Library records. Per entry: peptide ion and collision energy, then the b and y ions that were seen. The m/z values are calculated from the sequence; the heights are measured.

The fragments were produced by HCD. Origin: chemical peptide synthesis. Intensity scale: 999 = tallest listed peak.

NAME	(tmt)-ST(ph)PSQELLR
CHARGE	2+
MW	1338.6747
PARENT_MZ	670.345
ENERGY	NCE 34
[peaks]
175.119[659] <y1>,
288.203[80] <y2>,
317.202[260] <b1>,
401.287[120] <y3>,
498.216[519] <b2>,
530.330[70] <y4>,
658.388[40] <y5>,
842.473[999] <y7>,
939.402[60] <b6>,
1165.570[30] <b8>

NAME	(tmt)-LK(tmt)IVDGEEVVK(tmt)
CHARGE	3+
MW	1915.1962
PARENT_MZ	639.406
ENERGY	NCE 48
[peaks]
343.254[889] <b1>,
350.760[699] <b2++>,
376.276[999] <y1>,
407.302[260] <b3++>,
456.836[150] <b4++>,
475.344[549] <y2>,
514.349[539] <b5++>,
542.860[210] <b6++>,
574.413[180] <y3>,
607.381[190] <b7++>,
671.903[60] <b8++>,
700.512[350] <b2>,
703.455[70] <y4>,
813.596[110] <b3>,
889.519[110] <y6>,
912.665[60] <b4>,
1004.546[40] <y7>,
1027.692[200] <b5>,
1084.713[40] <b6>,
1213.756[40] <b7>,
1342.798[40] <b8>

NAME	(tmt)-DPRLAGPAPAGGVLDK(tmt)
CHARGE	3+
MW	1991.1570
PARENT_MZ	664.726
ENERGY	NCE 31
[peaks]
299.679[10] <b3++>,
345.197[549] <b1>,
376.276[190] <y1>,
391.740[20] <b5++>,
420.250[20] <b6++>,
468.777[20] <b7++>,
491.303[80] <y2>,
493.298[90] <y8++>,
504.295[80] <b8++>,
552.822[30] <b9++>,
588.340[60] <b10++>,
604.387[120] <y3>,
616.851[50] <b11++>,
641.372[20] <y12++>,
645.362[70] <b12++>,
694.896[100] <b13++>,
703.455[20] <y4>,
751.438[50] <b14++>,
760.477[40] <y5>,
808.952[180] <b15++>,
817.498[90] <y6>,
824.491[999] <y15++>,
888.535[40] <y7>,
985.588[90] <y8>,
1007.584[50] <b8>,
1056.625[10] <y9>,
1153.678[10] <y10>

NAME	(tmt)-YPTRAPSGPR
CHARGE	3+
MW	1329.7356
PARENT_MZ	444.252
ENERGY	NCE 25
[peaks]
175.119[300] <y1>,
257.143[480] <y5++>,
272.172[40] <y2>,
292.661[80] <y6++>,
329.193[100] <y3>,
370.712[40] <y7++>,
374.221[929] <b4++>,
393.234[579] <b1>,
409.740[310] <b5++>,
416.225[210] <y4>,
421.236[50] <y8++>,
458.266[30] <b6++>,
469.762[480] <y9++>,
490.286[30] <b2>,
501.782[240] <b7++>,
513.278[969] <y5>,
530.293[999] <b8++>,
578.819[320] <b9++>,
584.315[629] <y6>,
591.334[140] <b3>

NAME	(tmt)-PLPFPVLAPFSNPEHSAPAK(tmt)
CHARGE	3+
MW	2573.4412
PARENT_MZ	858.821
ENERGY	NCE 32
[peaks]
376.276[178] <y1>,
420.250[333] <y6++>,
440.307[577] <b2>,
447.313[44] <y2>,
533.298[400] <y8++>,
544.366[999] <y3>,
590.320[89] <y9++>,
615.403[444] <y4>,
633.836[111] <y10++>,
684.428[400] <b4>,
702.435[599] <y5>,
755.896[377] <y12++>,
791.415[89] <y13++>,
839.494[266] <y6>,
847.957[44] <y14++>,
880.549[266] <b6>,
937.014[155] <b15++>,
946.017[111] <y16++>,
968.536[44] <y7>,
980.530[133] <b16++>,
993.633[222] <b7>,
1016.049[133] <b17++>,
1064.671[511] <b8>,
1068.078[111] <y18++>,
1179.632[22] <y9>,
1266.664[22] <y10>,
1308.792[44] <b10>,
1395.824[22] <b11>,
1509.867[111] <b12>

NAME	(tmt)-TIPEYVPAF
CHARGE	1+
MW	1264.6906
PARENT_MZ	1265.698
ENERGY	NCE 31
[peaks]
331.218[380] <b1>,
334.176[100] <y3>,
433.245[20] <y4>,
444.302[859] <b2>,
541.355[20] <b3>,
670.397[470] <b4>,
822.403[30] <y7>,
833.461[999] <b5>,
932.529[599] <b6>,
1029.582[10] <b7>,
1100.619[30] <b8>

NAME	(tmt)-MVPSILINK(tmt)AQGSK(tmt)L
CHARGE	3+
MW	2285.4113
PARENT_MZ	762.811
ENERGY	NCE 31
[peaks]
361.211[50] <b1>,
460.279[90] <b2>,
595.387[10] <y7++>,
633.413[20] <y4>,
652.409[20] <y8++>,
708.951[10] <y9++>,
727.962[20] <b9++>,
761.472[10] <y5>,
763.481[999] <b10++>,
765.493[10] <y10++>,
827.510[20] <b11++>,
832.509[20] <y6>,
914.077[120] <y13++>,
963.611[20] <y14++>